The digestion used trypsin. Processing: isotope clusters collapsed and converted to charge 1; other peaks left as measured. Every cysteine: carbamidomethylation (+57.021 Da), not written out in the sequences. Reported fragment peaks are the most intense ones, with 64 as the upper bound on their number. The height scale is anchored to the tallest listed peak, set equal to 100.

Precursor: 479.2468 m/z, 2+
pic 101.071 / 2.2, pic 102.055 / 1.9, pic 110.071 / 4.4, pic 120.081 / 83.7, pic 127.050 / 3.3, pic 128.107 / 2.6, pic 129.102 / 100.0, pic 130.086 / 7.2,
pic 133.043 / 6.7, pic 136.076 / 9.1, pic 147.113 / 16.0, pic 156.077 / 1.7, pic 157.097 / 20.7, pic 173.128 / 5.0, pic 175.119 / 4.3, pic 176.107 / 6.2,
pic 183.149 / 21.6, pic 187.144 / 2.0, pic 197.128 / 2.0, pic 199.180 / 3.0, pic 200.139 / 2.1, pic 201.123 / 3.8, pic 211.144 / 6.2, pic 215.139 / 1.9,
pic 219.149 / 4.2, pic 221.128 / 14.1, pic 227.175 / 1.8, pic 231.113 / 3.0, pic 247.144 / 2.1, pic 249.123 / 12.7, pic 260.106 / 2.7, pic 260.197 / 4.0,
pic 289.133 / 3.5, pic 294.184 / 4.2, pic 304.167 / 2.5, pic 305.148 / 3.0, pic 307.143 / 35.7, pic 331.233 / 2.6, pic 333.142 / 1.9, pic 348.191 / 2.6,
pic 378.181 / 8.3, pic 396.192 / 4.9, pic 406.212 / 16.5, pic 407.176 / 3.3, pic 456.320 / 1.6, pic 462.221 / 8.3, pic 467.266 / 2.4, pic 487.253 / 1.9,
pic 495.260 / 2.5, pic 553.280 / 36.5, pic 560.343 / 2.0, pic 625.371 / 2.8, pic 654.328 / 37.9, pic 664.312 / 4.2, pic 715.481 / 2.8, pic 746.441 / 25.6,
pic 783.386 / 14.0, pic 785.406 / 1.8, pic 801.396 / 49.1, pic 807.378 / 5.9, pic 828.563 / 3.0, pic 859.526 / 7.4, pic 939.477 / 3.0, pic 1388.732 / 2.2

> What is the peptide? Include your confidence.
GVFTFVCK
Certainty: almost certain, 99%

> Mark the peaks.
immonium F (120.081); a2 (129.102); y1-NH3 (130.086); immonium C(cam) (133.043); y1 (147.113); b2 (157.097); int(VF-CO) (219.149); int(FT-CO) (221.128); int(FT-H2O) (231.113); int(VF) (247.144); int(FT) (249.123); int(VC) (260.106); y2-H2O (289.133); b3 (304.167); y2 (307.143); int(VFT) (348.191); int(FTF-H2O) (378.181); int(FTF) (396.192); y3 (406.212); int(FVC) (407.176); int(VFTF) (495.260); y4 (553.280); y5 (654.328); y6-H2O (783.386); y6 (801.396)

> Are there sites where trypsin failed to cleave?
Zero missed sites.